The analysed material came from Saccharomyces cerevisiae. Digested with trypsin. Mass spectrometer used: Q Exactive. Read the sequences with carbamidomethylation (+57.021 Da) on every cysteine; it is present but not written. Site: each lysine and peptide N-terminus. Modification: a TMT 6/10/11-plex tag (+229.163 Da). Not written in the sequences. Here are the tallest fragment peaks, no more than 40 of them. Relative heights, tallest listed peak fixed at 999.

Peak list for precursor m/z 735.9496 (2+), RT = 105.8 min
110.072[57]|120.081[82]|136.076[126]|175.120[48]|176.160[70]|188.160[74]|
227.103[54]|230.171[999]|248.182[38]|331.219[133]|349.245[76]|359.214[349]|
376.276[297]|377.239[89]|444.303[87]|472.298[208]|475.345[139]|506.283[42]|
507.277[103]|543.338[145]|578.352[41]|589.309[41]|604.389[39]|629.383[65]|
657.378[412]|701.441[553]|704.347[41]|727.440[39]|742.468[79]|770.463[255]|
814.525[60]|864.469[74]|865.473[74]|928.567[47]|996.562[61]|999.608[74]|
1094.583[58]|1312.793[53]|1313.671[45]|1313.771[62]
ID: EIANLPEVK
P(correct): 0.99
Modified residues: only the fixed ones
Elemental formula: C61[13C]8H117N13[15N]2O19
Bonds covered: 8 of 8
Precursor neutral mass: 1469.885 Da
Residues whose order the peaks leave open: none
Assignments: PE internal (227.10), whole tag (230.17), a1 (331.22), b1 (359.21), y1 (376.28), a2 (444.30), b2 (472.30), y2 (475.35), b3 (543.34), y3 (604.39), a4 (629.38), b4 (657.38), y4 (701.44), precursor-NH3²⁺ (727.44), a5 (742.47), b5 (770.46), y5 (814.53), y6 (928.57), b7 (996.56), y7 (999.61)